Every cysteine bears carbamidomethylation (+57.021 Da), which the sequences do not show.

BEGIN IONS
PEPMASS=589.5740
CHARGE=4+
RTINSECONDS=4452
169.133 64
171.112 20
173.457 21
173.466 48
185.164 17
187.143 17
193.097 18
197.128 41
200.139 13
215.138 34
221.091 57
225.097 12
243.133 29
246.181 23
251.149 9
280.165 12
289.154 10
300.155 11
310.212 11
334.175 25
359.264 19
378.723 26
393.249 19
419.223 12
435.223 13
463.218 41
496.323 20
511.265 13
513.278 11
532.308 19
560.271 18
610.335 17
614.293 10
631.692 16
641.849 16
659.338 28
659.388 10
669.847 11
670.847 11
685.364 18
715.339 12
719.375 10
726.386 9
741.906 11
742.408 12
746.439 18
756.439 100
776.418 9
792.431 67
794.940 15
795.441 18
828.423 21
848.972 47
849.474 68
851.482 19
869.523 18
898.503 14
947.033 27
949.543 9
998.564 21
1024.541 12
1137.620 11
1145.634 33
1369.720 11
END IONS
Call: YGIEPVITLSHFEIPYHLVK, very strong
Modified residues: none
Elemental formula: C114H171N25O29
Monoisotopic mass: 2354.2675 Da
Precursor mass error: -0.2 ppm
Intensity explained: 74%
Bonds covered: 17 of 19
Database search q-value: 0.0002
Fragment ions: [(246.181, "y2"), (359.264, "y3"), (496.323, "y4"), (659.388, "y5"), (756.439, "y6"), (378.723, "y6++"), (869.523, "y7"), (998.564, "y8"), (1145.634, "y9"), (641.849, "y10++"), (1369.720, "y11"), (685.364, "y11++"), (741.906, "y12++"), (792.431, "y13++"), (848.972, "y14++"), (898.503, "y15++"), (947.033, "y16++"), (631.692, "y16+++"), (221.091, "b2"), (334.175, "b3"), (463.218, "b4"), (560.271, "b5"), (659.338, "b6"), (193.097, "a2"), (435.223, "a4"), (169.133, "internal PV-CO"), (171.112, "internal GI"), (187.143, "internal IT-CO"), (197.128, "internal PV"), (215.138, "internal IT"), (225.097, "internal SH"), (243.133, "internal IE"), (251.149, "internal HL"), (300.155, "internal GIE"), (310.212, "internal PVI"), (511.265, "internal IPYH"), (513.278, "internal YHLV"), (610.335, "internal PYHLV"), (742.408, "y12++ 13C"), (849.474, "y14++ 13C")]

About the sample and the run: Digestion protease: trypsin. Spectra were recorded on Orbitrap Fusion using HCD fragmentation.